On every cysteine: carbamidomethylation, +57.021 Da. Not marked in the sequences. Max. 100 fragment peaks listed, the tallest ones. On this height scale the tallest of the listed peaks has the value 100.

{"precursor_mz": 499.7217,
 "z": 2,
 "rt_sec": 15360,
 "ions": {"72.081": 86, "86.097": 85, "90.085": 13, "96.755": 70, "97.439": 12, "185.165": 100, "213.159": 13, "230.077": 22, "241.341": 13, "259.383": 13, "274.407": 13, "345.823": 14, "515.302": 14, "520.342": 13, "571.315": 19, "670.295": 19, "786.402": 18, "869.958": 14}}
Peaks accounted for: 72.081: Imm-V, 230.077: b2, 670.295: y5
Peptide candidates:
#1 NDVSFTCR [0.90]
Elemental formula: C40H63N13O15S; Error: +0.1 ppm; Protein: Perlecan-like perl 1 protein (perl 1, A0A0F6QN00); Protein positions: 3905-3912; Stretches of unproven order: N1-D2, S4-R8

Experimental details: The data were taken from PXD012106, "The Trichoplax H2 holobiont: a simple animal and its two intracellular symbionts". Sample origin: Trichoplax sp. H2. Sample details: material: whole animals. enzyme=trypsin. Data were collected with HCD fragmentation on Q Exactive.